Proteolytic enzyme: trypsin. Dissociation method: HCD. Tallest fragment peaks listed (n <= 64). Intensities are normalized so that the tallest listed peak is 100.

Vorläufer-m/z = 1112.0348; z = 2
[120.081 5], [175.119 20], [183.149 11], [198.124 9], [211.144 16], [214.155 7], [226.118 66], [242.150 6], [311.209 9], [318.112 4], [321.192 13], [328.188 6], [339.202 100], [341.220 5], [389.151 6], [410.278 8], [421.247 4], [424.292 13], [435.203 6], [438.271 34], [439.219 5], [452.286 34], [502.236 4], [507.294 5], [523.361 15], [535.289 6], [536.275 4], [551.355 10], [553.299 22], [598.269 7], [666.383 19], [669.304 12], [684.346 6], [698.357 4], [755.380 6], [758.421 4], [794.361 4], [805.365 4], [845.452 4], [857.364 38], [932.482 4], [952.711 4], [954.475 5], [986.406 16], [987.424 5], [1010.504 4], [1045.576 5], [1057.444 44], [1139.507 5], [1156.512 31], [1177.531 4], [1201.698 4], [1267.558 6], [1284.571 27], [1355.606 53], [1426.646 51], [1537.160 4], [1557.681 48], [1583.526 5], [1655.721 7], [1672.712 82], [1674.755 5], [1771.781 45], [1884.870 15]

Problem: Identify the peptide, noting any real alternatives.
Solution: LPQLVDMAAQVAEGMAYMER [0.99]

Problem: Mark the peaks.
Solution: 175.12 y1; 183.15 a2; 198.12 internal PQ-28; 211.14 b2; 214.16 internal QL-28; 226.12 internal PQ; 242.15 internal QL; 311.21 a3; 318.11 internal DMA; 321.19 b3-18; 328.19 internal LVD; 339.20 b3; 341.22 internal QLV; 389.15 internal DMAA; 424.29 a4; 435.20 y3; 438.27 internal PQLV; 452.29 b4; 523.36 a5; 551.36 b5; 553.30 internal PQLVD; 598.27 y4; 666.38 b6; 669.30 y5; 857.36 y7; 986.41 y8; 1057.44 y9; 1156.51 y10; 1284.57 y11; 1355.61 y12; 1426.65 y13; 1557.68 y14; 1672.71 y15; 1771.78 y16; 1884.87 y17

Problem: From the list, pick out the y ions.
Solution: y1, y3, y4, y5, y7, y8, y9, y10, y11, y12, y13, y14, y15, y16 and y17.

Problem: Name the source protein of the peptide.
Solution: Tyrosine-protein kinase Fgr (FGR, P09769), residues 356 to 375.